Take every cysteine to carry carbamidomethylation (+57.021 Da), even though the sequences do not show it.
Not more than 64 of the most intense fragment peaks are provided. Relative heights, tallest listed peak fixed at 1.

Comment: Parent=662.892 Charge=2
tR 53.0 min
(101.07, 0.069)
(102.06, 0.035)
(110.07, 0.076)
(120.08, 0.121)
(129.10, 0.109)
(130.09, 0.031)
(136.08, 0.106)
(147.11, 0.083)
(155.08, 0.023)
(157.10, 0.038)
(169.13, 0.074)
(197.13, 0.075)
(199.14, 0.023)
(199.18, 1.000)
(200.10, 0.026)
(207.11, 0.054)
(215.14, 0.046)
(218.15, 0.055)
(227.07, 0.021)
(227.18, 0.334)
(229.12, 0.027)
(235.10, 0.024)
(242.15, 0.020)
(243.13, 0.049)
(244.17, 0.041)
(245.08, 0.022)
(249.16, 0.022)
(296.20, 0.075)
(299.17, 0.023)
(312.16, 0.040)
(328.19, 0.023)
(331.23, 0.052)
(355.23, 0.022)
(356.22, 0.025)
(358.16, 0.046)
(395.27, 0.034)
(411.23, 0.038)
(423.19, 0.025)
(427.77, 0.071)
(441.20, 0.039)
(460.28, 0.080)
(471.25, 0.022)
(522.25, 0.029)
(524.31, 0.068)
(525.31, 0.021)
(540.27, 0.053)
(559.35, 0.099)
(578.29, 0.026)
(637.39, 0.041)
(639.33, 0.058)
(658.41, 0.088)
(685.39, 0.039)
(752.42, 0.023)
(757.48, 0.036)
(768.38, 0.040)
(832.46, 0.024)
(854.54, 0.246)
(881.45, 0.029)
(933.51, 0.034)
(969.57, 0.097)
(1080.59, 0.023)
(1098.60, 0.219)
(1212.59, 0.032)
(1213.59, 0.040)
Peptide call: LIEDPVVVELAK (near certain, 99%)
PTMs: none; Chemical formula: C61H105N13O19; Theoretical neutral mass: 1323.7650 Da; Explained intensity: 75%; Backbone bonds with an ion: 10 of 11; Order not fixed by the main ion series: none
Peak annotations: 199.18 a2; 227.18 b2; 854.54 y8; 1098.60 y10; 129.10 y1-H2O; 559.35 y5; 969.57 y9; 658.41 y6; 147.11 y1; 460.28 y4; 296.20 internal-PVV; 197.13 internal-PV; 169.13 internal-PV-CO; 427.77 y8++; 524.31 internal-PVVVE; 218.15 y2; 331.23 y3; 243.13 internal-IE; 215.14 internal-IE-CO; 358.16 internal-IED; 637.39 internal-PVVVEL; 312.16 internal-DPV; 441.20 internal-EDPV; 411.23 internal-DPVV; 757.48 y7; 102.06 immonium E; 395.27 internal-PVVV; 130.09 y1-NH3; 229.12 internal-VE; 356.22 b3; 199.14 internal-VV; 1080.59 y10-H2O; 245.08 internal-ED; 471.25 b4; 227.07 internal-ED-H2O

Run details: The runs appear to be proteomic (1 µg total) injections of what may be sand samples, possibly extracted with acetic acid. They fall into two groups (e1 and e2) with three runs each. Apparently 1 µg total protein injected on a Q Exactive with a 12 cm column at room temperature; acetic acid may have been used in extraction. Proteins were proteolysed with trypsin. Peptide fragmentation: HCD.